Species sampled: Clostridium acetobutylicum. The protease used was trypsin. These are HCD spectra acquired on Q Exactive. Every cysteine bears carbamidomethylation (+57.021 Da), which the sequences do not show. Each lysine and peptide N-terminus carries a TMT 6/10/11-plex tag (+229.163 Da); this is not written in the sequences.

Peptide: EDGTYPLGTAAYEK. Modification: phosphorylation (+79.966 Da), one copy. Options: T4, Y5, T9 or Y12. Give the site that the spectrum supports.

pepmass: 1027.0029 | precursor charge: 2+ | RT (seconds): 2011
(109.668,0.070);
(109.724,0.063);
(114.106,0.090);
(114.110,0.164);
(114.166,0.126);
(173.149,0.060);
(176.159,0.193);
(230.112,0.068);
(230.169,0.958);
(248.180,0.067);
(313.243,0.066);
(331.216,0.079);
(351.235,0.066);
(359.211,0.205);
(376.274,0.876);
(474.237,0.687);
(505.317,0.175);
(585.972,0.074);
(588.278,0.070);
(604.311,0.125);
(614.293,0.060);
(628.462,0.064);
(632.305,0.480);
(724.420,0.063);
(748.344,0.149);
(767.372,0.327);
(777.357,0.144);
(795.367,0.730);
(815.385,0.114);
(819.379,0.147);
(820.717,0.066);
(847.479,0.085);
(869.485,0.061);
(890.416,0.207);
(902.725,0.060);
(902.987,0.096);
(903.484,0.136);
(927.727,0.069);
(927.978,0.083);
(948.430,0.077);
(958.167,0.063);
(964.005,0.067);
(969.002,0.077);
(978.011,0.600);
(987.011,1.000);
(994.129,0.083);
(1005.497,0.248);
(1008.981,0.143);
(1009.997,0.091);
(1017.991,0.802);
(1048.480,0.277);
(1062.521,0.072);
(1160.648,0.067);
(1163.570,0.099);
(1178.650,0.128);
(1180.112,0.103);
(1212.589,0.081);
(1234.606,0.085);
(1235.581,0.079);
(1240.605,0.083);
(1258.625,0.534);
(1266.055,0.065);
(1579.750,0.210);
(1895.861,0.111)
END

With the modification on Y12 there is a fit to y3 at 748.344, y4 at 819.379 and y5 at 890.416; with it on T9 there is not. A fit to b5 at 795.367, y7 at 1048.480 and y9 at 1258.625 is obtained with Y12 and not with Y5. The site that agrees with b4 at 632.305, b5 at 795.367 and y9 at 1258.625 is Y12 and not T4. The modified residue is Y12: EDGTYPLGTAAY(+79.97)EK.

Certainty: 0.99
Matched peaks:
internal GTA	230.11
cleaved tag	230.17
a1	331.22
b1	359.21
y1	376.27
b2	474.24
y2	505.32
a4	604.31
b4-H2O	614.29
b4	632.31
y3	748.34
a5	767.37
b5-H2O	777.36
b5	795.37
y4	819.38
y5	890.42
parent-H3PO4(2+)	978.01
b7	1005.50
parent-H2O(2+)	1017.99
y7	1048.48
b8	1062.52
b9	1163.57
b10	1234.61
y9-H2O	1240.61
y9	1258.63
y12	1579.75